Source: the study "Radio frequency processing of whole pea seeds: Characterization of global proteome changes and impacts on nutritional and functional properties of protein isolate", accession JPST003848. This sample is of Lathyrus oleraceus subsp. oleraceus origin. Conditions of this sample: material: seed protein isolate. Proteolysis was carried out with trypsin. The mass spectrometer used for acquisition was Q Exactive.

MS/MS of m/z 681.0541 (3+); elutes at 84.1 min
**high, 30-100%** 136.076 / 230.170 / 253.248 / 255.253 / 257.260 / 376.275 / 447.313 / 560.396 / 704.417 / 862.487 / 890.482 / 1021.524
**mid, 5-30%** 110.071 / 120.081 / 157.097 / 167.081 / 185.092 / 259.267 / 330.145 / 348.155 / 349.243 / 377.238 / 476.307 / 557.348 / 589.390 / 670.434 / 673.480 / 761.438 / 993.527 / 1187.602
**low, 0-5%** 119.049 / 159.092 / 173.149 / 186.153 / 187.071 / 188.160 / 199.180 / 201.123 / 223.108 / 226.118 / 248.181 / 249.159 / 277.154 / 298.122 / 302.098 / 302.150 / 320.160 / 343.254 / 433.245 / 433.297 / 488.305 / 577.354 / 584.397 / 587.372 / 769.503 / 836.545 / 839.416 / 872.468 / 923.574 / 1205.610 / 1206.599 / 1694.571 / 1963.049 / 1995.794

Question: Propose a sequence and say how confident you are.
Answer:
  (tmt)-FVLDGEMPSYLLAK(tmt), 99%

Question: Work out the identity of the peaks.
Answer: y1 376.275 | y2 447.313 | y3 560.396 | y4 673.480 | y5 836.545 | y6 923.574 | b1 377.238 | b2 476.307 | b3 589.390 | b4 704.417 | b5 761.438 | b6 890.482 | b7 1021.524 | b9 1205.610 | b6-H2O 872.468 | b9-H2O 1187.602 | a1 349.243 | a6 862.487 | a7 993.527 | int(PS-CO) 157.097 | int(PS-H2O) 167.081 | int(PS) 185.092 | int(GE) 187.071 | int(YL-CO) 249.159 | int(YL) 277.154 | int(DGE) 302.098 | int(PSY-H2O) 330.145 | int(PSY) 348.155 | Imm-F 120.081 | Imm-Y 136.076 | tag ion 230.170

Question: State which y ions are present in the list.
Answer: y1, y2, y3, y4, y5 and y6.